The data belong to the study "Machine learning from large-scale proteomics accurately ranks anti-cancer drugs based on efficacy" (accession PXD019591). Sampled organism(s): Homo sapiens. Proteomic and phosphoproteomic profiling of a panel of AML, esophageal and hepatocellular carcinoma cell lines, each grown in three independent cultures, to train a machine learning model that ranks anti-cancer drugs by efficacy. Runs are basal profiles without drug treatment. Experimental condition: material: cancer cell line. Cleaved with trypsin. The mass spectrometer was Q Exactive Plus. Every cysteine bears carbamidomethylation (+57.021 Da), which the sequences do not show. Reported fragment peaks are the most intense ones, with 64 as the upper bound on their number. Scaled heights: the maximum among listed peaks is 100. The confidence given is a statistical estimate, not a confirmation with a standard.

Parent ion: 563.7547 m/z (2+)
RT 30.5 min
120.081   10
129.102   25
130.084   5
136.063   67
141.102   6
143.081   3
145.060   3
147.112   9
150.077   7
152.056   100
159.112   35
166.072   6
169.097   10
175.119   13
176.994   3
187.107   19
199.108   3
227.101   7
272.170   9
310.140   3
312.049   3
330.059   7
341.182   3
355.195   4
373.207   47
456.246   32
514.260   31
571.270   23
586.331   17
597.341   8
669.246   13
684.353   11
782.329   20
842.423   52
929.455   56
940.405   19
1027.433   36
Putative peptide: VSGTLDT[+79.9663]PEK
Reliability: confident
Elemental formula: C44H76N11O21P
Theoretical neutral mass: 1125.4955 Da
Error: -0.6 ppm
Cleavages seen: 6 of 9
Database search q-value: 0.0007
From protein: MKI67 FHA domain-interacting nucleolar phosphoprotein (NIFK, Q9BYG3)
Position in protein: 217-226
Residues whose order the peaks leave open: G3-T4, D6-T7, P8-E9
Interpreted peaks: 129.10 = y1-H2O; 145.06 = int(SG); 147.11 = y1; 159.11 = a2; 169.10 = b2-H2O; 187.11 = b2; 199.11 = int(PE-CO); 227.10 = int(PE); 355.20 = y3-H2O; 373.21 = y3; 456.25 = y4-H3PO4; 571.27 = y5-H3PO4; 669.25 = y5; 684.35 = y6-H3PO4; 782.33 = y6; 842.42 = y8-H3PO4; 929.46 = y9-H3PO4; 940.41 = y8; 1027.43 = y9